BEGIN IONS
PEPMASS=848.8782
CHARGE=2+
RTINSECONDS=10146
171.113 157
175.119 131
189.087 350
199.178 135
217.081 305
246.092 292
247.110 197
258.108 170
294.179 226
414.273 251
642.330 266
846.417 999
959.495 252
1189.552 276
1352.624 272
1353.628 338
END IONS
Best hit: SEQYDDIGFNSFFK, 99%
Molecular formula: C78H105N17O26
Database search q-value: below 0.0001
Residues whose order the peaks leave open: S1-E2, G8-F9, N10-F12, F13-K14
Peak identities: internal-IG (171.113), a2 (189.087), b2 (217.081), internal-EQ (258.108), y2 (294.179), y5 (642.330), y7 (846.417), y8 (959.495), y10 (1189.552), y11 (1352.624), y11 isotope (1353.628)

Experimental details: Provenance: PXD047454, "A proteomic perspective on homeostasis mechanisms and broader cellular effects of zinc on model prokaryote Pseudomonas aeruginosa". The sample analysed here came from Pseudomonas aeruginosa PAO1. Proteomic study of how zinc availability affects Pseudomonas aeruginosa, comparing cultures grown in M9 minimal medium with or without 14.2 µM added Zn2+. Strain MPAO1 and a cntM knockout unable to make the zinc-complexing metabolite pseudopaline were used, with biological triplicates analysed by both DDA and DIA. Sample details: material: cells; medium: M9 minimal medium; time: 16 h (mid-log phase). The protein sample was treated with trypsin for digestion. Instrument for these spectra: Q Exactive.